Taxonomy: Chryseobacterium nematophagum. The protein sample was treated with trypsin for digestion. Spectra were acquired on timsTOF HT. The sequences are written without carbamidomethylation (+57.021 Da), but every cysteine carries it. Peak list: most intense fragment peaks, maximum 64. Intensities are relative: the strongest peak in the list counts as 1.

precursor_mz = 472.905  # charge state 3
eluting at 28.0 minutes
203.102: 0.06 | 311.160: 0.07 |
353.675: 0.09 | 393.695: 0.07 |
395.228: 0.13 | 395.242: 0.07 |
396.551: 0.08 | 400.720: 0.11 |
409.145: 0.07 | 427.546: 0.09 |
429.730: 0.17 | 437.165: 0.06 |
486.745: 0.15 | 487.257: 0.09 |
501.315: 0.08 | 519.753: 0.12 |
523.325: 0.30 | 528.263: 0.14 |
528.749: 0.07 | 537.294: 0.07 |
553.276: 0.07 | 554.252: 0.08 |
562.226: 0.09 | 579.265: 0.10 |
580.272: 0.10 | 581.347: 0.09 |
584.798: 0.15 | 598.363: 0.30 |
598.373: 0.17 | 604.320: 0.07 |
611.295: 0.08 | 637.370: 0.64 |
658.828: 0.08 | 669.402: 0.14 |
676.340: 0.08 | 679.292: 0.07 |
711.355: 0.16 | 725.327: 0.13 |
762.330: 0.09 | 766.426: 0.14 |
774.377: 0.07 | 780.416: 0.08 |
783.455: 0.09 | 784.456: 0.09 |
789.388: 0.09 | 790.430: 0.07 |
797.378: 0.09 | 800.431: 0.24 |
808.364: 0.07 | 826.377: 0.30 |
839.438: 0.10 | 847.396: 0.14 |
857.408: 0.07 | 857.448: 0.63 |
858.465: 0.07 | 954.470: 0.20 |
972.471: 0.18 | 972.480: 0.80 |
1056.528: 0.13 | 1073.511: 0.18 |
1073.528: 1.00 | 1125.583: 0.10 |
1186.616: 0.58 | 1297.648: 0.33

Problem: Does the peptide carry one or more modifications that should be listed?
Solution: The answer is no.

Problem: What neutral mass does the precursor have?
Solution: 1415.693 Da = 3 × (m/z − 1.00728).

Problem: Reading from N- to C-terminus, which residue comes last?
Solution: Lysine (K)

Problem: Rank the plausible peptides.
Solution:
1. TELTDGYNKFTK (99%)

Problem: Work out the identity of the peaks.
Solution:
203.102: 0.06 [a2] | 311.160: 0.07 [unknown] |
353.675: 0.09 [unknown] | 393.695: 0.07 [unknown] |
395.228: 0.13 [y3] | 395.242: 0.07 [unknown] |
396.551: 0.08 [unknown] | 400.720: 0.11 [y6^2] |
409.145: 0.07 [unknown] | 427.546: 0.09 [unknown] |
429.730: 0.17 [unknown] | 437.165: 0.06 [TDGY internal] |
486.745: 0.15 [y8^2] | 487.257: 0.09 [unknown] |
501.315: 0.08 [unknown] | 519.753: 0.12 [unknown] |
523.325: 0.30 [y4] | 528.263: 0.14 [y9-H2O^2] |
528.749: 0.07 [y9-NH3^2] | 537.294: 0.07 [unknown] |
553.276: 0.07 [YNKF internal] | 554.252: 0.08 [unknown] |
562.226: 0.09 [unknown] | 579.265: 0.10 [unknown] |
580.272: 0.10 [unknown] | 581.347: 0.09 [unknown] |
584.798: 0.15 [y10-H2O^2] | 598.363: 0.30 [unknown] |
598.373: 0.17 [unknown] | 604.320: 0.07 [unknown] |
611.295: 0.08 [unknown] | 637.370: 0.64 [y5] |
658.828: 0.08 [unknown] | 669.402: 0.14 [unknown] |
676.340: 0.08 [unknown] | 679.292: 0.07 [unknown] |
711.355: 0.16 [unknown] | 725.327: 0.13 [unknown] |
762.330: 0.09 [b7-H2O] | 766.426: 0.14 [unknown] |
774.377: 0.07 [unknown] | 780.416: 0.08 [unknown] |
783.455: 0.09 [unknown] | 784.456: 0.09 [unknown] |
789.388: 0.09 [unknown] | 790.430: 0.07 [unknown] |
797.378: 0.09 [unknown] | 800.431: 0.24 [y6] |
808.364: 0.07 [unknown] | 826.377: 0.30 [unknown] |
839.438: 0.10 [y7-H2O] | 847.396: 0.14 [unknown] |
857.408: 0.07 [unknown] | 857.448: 0.63 [y7] |
858.465: 0.07 [unknown] | 954.470: 0.20 [y8-H2O] |
972.471: 0.18 [unknown] | 972.480: 0.80 [y8] |
1056.528: 0.13 [unknown] | 1073.511: 0.18 [unknown] |
1073.528: 1.00 [y9] | 1125.583: 0.10 [unknown] |
1186.616: 0.58 [y10] | 1297.648: 0.33 [y11-H2O]

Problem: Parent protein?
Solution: Porin family protein (D1631_11700, A0A3M7TJU4), residues 77 to 88 (other genes whose proteins hold it: 1).